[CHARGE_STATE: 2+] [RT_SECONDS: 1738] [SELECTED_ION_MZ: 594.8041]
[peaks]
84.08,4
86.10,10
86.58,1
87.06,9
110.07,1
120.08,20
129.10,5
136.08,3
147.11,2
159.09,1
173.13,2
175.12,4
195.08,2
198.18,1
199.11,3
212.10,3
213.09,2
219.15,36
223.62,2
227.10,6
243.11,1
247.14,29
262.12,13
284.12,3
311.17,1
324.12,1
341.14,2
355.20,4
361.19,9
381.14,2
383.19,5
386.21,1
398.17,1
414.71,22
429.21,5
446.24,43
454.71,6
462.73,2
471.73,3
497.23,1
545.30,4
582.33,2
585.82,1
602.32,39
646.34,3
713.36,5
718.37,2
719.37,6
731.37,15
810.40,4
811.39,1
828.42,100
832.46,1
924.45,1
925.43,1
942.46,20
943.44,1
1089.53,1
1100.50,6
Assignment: VFNPEGVPSSR
Est. probability: 99%
Competing matches: n/a
Mods: none
Intensity explained: 84%
Bond coverage: 8 of 10
Protein: DUF7514 domain-containing protein (SMACR_04640, A0A8S8ZHN7)
Taxon: Sordaria macrospora
Observed mass: 1187.594 Da
Order not fixed by the main ion series: P8-S10
Annotated peaks: y1 175.12, y4 446.24, y5 545.30, y6 602.32, y7 731.37, y8 828.42, y8(2+) 414.71, y9 942.46, y9(2+) 471.73, y10 1089.53, b2 247.14, b3 361.19, y4-NH3 429.21, y7-H2O 713.36, y8-H2O 810.40, y8-NH3 811.39, y9-H2O 924.45, y9-NH3 925.43, y9-H2O(2+) 462.73, a2 219.15, int(PE-CO) 199.11, int(NP) 212.10, int(PE) 227.10, int(FN) 262.12, int(PEG) 284.12, int(NPE) 341.14, int(PEGV) 383.19, int(NPEG) 398.17, immonium N 87.06, immonium F 120.08

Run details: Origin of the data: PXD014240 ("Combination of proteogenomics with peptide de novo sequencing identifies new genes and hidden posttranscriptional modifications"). organism=Sordaria macrospora. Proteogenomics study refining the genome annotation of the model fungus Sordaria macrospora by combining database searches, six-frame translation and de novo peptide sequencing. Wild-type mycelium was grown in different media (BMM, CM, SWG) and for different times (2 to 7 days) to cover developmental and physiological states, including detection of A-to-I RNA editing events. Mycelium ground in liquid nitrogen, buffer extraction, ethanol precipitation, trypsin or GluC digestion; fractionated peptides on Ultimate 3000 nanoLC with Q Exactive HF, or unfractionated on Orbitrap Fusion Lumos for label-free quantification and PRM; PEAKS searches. The sample: strain: R19027 (wild type); genotype: wild type; genome: PRJNA391581; material: mycelium; time: 7 days; medium: BMM liquid medium; method: trypsin digestion, pH 8. The peptides come from proteins digested with trypsin.